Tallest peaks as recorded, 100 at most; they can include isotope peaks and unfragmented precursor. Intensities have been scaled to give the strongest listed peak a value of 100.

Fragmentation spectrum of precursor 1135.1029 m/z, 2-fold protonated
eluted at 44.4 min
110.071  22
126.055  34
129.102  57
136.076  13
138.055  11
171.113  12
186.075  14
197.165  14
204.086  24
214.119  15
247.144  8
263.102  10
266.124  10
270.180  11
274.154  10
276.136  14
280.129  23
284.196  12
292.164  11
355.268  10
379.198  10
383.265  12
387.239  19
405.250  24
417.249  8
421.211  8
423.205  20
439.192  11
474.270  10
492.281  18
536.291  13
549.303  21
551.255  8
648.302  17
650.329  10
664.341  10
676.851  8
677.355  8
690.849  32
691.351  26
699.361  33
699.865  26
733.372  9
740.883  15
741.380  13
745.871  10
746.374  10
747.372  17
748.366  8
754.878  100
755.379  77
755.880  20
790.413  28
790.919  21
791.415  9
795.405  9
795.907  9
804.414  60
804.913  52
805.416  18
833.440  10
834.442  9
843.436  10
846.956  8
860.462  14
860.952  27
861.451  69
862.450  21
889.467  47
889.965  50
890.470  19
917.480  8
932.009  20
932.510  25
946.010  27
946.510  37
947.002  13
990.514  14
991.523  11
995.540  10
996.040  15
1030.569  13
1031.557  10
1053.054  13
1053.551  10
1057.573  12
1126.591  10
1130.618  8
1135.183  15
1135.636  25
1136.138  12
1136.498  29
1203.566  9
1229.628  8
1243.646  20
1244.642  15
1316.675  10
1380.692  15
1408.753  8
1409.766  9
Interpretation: KYLSGPSGAPVGEHQVLGLVNF, probability 0.99
Modifications: none | Calculated monoisotopic mass: 2268.1903 Da | Precursor error: +0.4 ppm | Matched intensity: 61% | Backbone bonds with an ion: 15 of 21 | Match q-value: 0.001 | Species: Diaphorina citri | Observed mass: 2268.191 Da
Annotated peaks:
110.071,immonium H
136.076,immonium Y
171.113,int(LG)
214.119,int(VN)
263.102,y2-NH3
266.124,int(HQ)
270.180,int(VLG)
274.154,b2-H2O
280.129,y2
284.196,int(LGL)
292.164,b2
379.198,y3
383.265,int(VLGL)
387.239,b3-H2O
405.250,b3
421.211,int(YLSG)
474.270,b4-H2O
492.281,b4
549.303,b5
690.849,b14²⁺
691.351,b14²⁺ M+1
745.871,b15-H2O²⁺
746.374,b15-H2O²⁺ M+1
754.878,b15²⁺
755.379,b15²⁺ M+1
755.880,b15²⁺ M+2
790.413,b8
791.415,b8 M+1
795.405,b16-H2O²⁺
795.907,b16-H2O²⁺ M+1
804.414,b16²⁺
804.913,b16²⁺ M+1
805.416,b16²⁺ M+2
843.436,b9-H2O
860.952,b17²⁺
861.451,b9
862.450,b9 M+1
889.467,b18²⁺
889.965,b18²⁺ M+1
890.470,b18²⁺ M+2
946.010,b19²⁺
946.510,b19²⁺ M+1
995.540,b20²⁺
996.040,b20²⁺ M+1
1057.573,b11
1126.591,precursor-NH3²⁺
1243.646,b13
1244.642,b13 M+1
1380.692,b14
1408.753,y13
1409.766,y13 M+1

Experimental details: Sampled organism(s): Diaphorina citri. The peptides were not produced by a protease digestion step. The spectra were recorded on Orbitrap Fusion Lumos.